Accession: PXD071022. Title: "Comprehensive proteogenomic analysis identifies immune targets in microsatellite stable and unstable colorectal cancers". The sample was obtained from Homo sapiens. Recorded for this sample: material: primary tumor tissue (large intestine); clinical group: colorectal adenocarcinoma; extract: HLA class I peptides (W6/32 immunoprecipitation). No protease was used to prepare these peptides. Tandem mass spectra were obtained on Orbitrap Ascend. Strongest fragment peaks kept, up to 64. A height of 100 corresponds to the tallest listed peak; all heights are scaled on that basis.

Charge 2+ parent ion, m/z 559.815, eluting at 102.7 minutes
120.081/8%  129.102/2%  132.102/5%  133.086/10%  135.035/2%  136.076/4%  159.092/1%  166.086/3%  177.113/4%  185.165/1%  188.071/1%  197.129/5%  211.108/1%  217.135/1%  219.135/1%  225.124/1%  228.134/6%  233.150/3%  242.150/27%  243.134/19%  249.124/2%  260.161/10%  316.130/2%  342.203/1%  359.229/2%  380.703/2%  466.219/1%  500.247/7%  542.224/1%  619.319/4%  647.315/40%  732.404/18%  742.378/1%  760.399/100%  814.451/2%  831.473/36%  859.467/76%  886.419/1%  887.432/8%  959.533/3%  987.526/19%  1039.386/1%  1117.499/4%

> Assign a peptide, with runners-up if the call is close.
RDVEFLVQL - almost certain, 99%

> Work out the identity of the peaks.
{"imm F": 120.081, "y1": 132.102, "VQ internal": 228.134, "y2-H2O": 242.150, "y2-NH3": 243.134, "y2": 260.161, "y3-NH3": 342.203, "y3": 359.229, "b6++": 380.703, "b4": 500.247, "a5": 619.319, "b5": 647.315, "a6": 732.404, "b6": 760.399, "a7": 831.473, "b7": 859.467, "a8": 959.533, "b8": 987.526}